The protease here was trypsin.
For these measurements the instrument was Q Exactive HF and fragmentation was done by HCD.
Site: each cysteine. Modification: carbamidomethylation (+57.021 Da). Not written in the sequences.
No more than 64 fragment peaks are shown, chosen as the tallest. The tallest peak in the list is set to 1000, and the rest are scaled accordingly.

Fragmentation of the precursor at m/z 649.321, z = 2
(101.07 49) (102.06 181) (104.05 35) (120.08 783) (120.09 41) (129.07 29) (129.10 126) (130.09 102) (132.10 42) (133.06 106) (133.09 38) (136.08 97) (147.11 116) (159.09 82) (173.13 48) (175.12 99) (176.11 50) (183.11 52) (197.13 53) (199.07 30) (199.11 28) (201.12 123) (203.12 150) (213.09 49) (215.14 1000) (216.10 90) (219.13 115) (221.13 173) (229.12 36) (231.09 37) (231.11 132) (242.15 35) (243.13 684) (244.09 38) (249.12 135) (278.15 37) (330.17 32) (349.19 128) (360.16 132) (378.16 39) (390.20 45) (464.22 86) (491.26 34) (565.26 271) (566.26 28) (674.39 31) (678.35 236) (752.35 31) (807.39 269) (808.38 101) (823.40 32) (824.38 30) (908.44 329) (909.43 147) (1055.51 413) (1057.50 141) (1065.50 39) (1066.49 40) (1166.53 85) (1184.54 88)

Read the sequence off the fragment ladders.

The 2+ precursor at m/z 649.321 corresponds to a neutral mass of 1296.627 Da.

The y ladder begins at 19.018 (water plus a proton) and is read from the C-terminus:
y1 147.11: +128.09 = K
y2 278.15: +131.04 = M
y3 349.19: +71.04 = A
y4 464.22: +115.03 = D
y5 565.26: +101.04 = T
y6 678.35: +113.09 = L/I
y7 807.39: +129.04 = E
y8 908.44: +101.05 = T
y9 1055.51: +147.07 = F
y10 1184.54: +129.03 = E
The gap from the last y ion to the whole peptide (MH+) is 113.09, which corresponds to L/I

b ions in order from the N-terminus, measured from a proton (1.007):
b2 243.13: +242.12 = a mass that would fit E + L/I, or K + N
b3 390.20: +147.07 = F

For the matched peptide, LEFTELTDAMK, the calculated mass is 1296.627 Da. Note that the steps do not separate L from I.

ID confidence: almost certain
Peaks accounted for: 147.11: y1+; 278.15: y2+; 349.19: y3+; 464.22: y4+; 565.26: y5+; 678.35: y6+; 807.39: y7+; 908.44: y8+; 1055.51: y9+; 1184.54: y10+; 243.13: b2+; 390.20: b3+; 129.10: y1-H2O+; 130.09: y1-NH3+; 1166.53: y10-H2O+; 215.14: a2+; 221.13: FT-CO internal; 231.11: FT-H2O internal; 249.12: FT internal; 330.17: LTD internal; 360.16: EFT-H2O internal; 378.16: EFT internal; 102.06: imm E; 104.05: imm M; 120.08: imm F